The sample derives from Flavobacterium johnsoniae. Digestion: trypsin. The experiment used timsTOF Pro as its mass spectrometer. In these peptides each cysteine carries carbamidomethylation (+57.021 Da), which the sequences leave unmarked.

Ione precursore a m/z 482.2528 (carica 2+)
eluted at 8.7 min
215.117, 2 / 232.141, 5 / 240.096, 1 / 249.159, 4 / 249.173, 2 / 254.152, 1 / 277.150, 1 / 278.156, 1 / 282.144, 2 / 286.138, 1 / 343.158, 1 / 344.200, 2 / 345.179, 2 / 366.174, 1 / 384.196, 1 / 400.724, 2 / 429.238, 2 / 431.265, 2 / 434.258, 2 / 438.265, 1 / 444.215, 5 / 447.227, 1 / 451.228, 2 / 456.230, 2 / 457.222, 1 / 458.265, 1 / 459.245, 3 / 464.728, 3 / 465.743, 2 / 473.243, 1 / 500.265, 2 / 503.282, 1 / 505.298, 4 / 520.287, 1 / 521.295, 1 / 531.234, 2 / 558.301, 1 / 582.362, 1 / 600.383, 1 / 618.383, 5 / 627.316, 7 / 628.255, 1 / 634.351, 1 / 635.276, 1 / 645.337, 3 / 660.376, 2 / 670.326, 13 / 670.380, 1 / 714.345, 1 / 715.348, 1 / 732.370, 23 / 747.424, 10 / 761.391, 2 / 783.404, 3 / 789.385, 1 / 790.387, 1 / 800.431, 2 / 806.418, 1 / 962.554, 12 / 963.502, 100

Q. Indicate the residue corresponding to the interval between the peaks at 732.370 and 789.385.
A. The gap is 57.015, which matches glycine (G), residue mass 57.021.

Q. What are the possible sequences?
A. YISRPDGR
Posterior probability: 99%

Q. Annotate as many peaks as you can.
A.
215.12	y(2)-NH3
232.14	y(2)
249.16	a(2)
277.15	b(2)
400.72	y(7)²⁺
444.22	y(4)
473.24	p-H2O²⁺
520.29	b(4)
670.33	y(6)-NH3
714.35	b(6)-H2O
715.35	b(6)-NH3
732.37	b(6)
761.39	a(7)
783.40	y(7)-NH3
789.39	b(7)
800.43	y(7)
963.50	p

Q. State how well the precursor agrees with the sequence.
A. Expected m/z 482.2540; deviation -2.4 ppm.

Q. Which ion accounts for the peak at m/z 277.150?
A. That's b(2) at m/z 277.150, in other words the first 2 residues (YI), charge 1+.

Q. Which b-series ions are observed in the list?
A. b2, b4, b6 and b7.

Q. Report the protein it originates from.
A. Carboxypeptidase-like regulatory domain-containing protein (BKM63_02020, A0A1J7BZF1), residues 633 to 640 (not unique: other genes encoding it, 1).